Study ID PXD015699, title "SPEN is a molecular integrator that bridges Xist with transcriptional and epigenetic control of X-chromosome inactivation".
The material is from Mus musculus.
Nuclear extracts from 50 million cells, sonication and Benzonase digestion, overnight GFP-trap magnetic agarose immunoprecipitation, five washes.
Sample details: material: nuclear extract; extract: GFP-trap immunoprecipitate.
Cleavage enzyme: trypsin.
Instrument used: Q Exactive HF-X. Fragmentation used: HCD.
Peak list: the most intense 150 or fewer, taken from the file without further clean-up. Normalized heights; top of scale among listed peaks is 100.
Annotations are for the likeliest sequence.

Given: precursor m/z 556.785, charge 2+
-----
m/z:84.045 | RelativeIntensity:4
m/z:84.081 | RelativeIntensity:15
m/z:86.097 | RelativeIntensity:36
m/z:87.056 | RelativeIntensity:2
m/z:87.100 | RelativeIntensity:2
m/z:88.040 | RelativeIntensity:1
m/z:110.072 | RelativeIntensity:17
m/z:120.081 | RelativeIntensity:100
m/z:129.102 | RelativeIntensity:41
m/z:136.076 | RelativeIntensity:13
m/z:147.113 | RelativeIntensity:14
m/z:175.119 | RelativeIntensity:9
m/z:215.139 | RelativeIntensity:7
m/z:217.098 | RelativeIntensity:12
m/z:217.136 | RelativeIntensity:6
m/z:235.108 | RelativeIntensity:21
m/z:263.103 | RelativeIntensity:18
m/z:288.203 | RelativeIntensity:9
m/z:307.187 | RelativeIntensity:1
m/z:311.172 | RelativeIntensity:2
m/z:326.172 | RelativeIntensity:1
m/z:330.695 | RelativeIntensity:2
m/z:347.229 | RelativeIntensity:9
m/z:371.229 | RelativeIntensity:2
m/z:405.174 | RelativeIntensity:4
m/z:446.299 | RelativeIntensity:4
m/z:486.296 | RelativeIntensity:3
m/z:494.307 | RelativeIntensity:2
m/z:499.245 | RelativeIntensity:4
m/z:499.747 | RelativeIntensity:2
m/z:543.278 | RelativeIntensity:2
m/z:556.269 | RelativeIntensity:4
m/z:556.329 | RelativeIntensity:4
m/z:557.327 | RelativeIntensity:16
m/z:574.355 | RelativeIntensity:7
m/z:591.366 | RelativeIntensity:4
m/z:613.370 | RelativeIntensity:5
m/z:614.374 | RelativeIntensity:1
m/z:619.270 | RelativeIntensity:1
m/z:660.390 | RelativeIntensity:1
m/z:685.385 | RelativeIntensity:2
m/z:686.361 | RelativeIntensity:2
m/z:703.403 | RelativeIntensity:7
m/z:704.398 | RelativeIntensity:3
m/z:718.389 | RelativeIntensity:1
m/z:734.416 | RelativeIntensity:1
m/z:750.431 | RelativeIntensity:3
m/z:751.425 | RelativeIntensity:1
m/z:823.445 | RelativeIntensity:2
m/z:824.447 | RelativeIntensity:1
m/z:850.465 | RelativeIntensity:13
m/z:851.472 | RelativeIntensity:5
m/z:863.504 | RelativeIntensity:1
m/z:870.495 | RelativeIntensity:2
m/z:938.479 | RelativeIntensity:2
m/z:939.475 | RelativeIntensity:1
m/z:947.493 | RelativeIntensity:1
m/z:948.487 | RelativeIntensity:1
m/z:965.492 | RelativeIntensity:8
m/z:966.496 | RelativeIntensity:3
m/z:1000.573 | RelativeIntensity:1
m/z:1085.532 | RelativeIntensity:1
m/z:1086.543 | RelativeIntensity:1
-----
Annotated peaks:
* 84.045 = E-H2O immonium
* 84.081 = K-NH3 immonium
* 88.040 = D immonium
* 120.081 = F immonium
* 129.102 = y_1-H2O
* 147.113 = y_1
* 215.139 = y_4-NH3²⁺
* 235.108 = a_2
* 263.103 = b_2
* 347.229 = y_3
* 405.174 = internal FEQ
* 446.299 = y_4
* 574.355 = y_5
* 685.385 = y_6-H2O
* 703.403 = y_6
* 850.465 = y_7
* 851.472 = y_7+i
* 947.493 = y_8-H2O
* 965.492 = y_8
* 966.496 = y_8+i
Interpretation: FDFEQVTVK [99%]
PTMs: none
Formula: C52H77N11O16
Share of listed intensity explained: 60%
Bonds covered: 7 of 8
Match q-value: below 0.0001
Source protein: Microprocessor complex subunit DGCR8 (Dgcr8, Q9EQM6)
Taxon: Mus musculus
Stretches of unproven order: T7-V8